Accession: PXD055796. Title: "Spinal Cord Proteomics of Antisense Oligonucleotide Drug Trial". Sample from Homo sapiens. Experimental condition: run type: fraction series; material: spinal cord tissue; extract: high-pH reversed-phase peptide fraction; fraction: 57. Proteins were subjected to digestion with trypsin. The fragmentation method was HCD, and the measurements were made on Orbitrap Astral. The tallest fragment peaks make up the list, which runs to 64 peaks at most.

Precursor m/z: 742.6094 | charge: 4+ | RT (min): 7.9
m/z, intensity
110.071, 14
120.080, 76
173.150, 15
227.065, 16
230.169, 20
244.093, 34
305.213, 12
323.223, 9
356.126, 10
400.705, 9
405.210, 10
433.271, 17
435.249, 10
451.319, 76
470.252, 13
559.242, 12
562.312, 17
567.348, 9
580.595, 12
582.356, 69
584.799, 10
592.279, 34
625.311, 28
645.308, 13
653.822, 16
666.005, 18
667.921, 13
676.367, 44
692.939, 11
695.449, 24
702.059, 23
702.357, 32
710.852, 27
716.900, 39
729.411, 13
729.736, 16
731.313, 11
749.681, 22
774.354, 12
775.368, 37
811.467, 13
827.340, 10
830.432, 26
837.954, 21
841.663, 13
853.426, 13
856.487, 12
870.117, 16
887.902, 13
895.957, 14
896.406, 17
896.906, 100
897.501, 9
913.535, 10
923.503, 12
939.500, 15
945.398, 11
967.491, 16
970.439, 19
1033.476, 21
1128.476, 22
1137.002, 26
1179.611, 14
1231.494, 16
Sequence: [TMTpro]-QENPGHPGGAGGGEQDFMSDLMK[TMTpro]
Assignment confidence: 0.99
Formula: C113[13C]14H197N31[15N]4O42S2
Mass error: -2.1 ppm
Bond coverage: 15 of 22
Taxon: Homo sapiens
Neutral mass: 2966.408 Da
Order taken from the database: P4-G5, P7-A10, Q15-D16, S19-D20
Peak assignments: y(1) at 451.32, y(2) at 582.36, y(3) at 695.45, y(5) at 897.50, b(1) at 433.27, b(2) at 562.31, b(3) at 676.37, b(5) at 830.43, b(6) at 967.49, b(10)(2+) at 625.31, b(11)(2+) at 653.82, b(13)(2+) at 710.85, b(14)(2+) at 775.37, b(16)(2+) at 896.91, b(17)(2+) at 970.44, b(20)(2+) at 1137.00, b(11)-17(2+) at 645.31, b(16)-18(2+) at 887.90, b(20)-17(2+) at 1128.48, a(6) at 939.50, internal-EN at 244.09, H immonium at 110.07, F immonium at 120.08, cleaved tag at 305.21